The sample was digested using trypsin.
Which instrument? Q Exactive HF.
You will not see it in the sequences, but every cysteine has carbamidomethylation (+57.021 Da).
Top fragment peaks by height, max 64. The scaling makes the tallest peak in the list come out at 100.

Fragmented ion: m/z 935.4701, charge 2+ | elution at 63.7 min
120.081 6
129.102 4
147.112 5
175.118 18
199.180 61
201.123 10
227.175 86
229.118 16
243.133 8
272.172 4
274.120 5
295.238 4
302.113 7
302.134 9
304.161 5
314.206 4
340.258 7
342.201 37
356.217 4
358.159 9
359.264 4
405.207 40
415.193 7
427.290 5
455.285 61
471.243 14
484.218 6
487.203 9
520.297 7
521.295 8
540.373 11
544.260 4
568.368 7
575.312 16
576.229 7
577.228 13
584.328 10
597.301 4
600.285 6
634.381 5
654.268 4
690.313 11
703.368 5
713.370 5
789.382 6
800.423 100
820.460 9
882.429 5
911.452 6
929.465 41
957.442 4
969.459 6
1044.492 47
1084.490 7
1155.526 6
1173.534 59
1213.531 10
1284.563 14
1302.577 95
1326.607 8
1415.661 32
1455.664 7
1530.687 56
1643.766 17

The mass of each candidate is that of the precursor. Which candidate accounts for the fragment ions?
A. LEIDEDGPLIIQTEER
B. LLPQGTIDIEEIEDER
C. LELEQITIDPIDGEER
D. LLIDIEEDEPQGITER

D - LLIDIEEDEPQGITER. Number of matched b and y ions: 6 for A, 4 for B, 4 for C and 17 for D.

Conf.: probable, 90%
Fragment annotation: y7 800.423 | y11 1302.577 | b2 227.175 | a2 199.180 | b4 455.285 | y10 1173.534 | y13 1530.687 | y9 1044.492 | y8 929.465 | y3 405.207 | LID internal 342.201 | y12 1415.661 | y1 175.118 | y14 1643.766 | y5 575.312 | ID internal 229.118 | y11-H2O 1284.563 | IDIE internal 471.243 | a5 540.373 | ID-CO internal 201.123 | DIE internal 358.159 | DIEE internal 487.203 | IE internal 243.133 | b3 340.258 | b5 568.368 | y10-H2O 1155.526 | y8-H2O 911.452 | y6 703.368 | a4 427.290 | y2 304.161